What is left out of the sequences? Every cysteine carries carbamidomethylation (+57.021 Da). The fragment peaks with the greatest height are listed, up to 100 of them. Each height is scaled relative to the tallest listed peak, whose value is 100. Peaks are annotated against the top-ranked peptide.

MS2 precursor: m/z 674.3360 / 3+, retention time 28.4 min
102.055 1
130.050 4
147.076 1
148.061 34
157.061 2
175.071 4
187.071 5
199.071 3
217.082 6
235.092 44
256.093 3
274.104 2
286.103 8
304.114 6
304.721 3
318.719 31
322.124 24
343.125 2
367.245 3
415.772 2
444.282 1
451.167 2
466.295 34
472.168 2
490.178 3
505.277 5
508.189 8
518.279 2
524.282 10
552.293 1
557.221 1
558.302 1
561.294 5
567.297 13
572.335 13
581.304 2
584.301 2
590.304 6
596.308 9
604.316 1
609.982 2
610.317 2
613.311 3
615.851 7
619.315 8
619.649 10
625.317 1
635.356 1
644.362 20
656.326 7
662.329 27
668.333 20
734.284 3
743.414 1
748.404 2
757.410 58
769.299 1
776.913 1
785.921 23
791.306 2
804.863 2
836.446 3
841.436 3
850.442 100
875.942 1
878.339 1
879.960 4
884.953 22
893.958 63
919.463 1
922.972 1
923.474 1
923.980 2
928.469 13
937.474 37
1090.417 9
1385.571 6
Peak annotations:
| m/z | ion |
|---|---|
| 148.061 | y(1) +E |
| 235.092 | y(2) +S |
| 322.124 | y(3) +S |
| 451.167 | y(4) +E |
| 508.189 | y(5) +G |
| 734.284 | y(7) +PE |
| 791.306 | y(8) +G |
| 878.339 | y(9) +S |
| 1090.417 | y(11) +PD |
| 1385.571 | y(14) +PPT |
| 318.719 | b(5)++ |
| 367.245 | b(6)++ +P |
| 415.772 | b(7)++ +P |
| 466.295 | b(8)++ +T |
| 572.335 | b(10)++ +PD |
| 615.851 | b(11)++ +S |
| 644.362 | b(12)++ +G |
| 757.410 | b(14)++ +PE |
| 785.921 | b(15)++ +G |
| 850.442 | b(16)++ +E |
| 893.958 | b(17)++ +S |
| 937.474 | b(18)++ +S |
| 130.050 | y(1)-H2O |
| 217.082 | y(2)-H2O |
| 304.114 | y(3)-H2O |
| 490.178 | y(5)-H2O |
| 635.356 | b(12)-H2O++ |
| 748.404 | b(14)-H2O++ |
| 776.913 | b(15)-H2O++ |
| 841.436 | b(16)-H2O++ |
| 884.953 | b(17)-H2O++ |
| 928.469 | b(18)-H2O++ |
| 668.333 | precursor-H2O+++ |
| 147.076 | int(SS-CO) |
| 157.061 | int(SS-H2O) |
| 175.071 | int(SS) |
| 187.071 | int(EG) |
| 256.093 | int(GES-H2O) |
| 274.104 | int(GES) |
| 102.055 | imm(E) |
Best hit: RRPLLPPTPDSGPEGESSE (confidence 0.99)
Modifications: none; Calculated mass: 2019.9861 Da; Error: +0.0 ppm; Bond coverage: 12 of 18; Measured neutral mass: 2019.986 Da

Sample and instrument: Fragmentation mode: HCD. Sample: chemically synthesised peptides.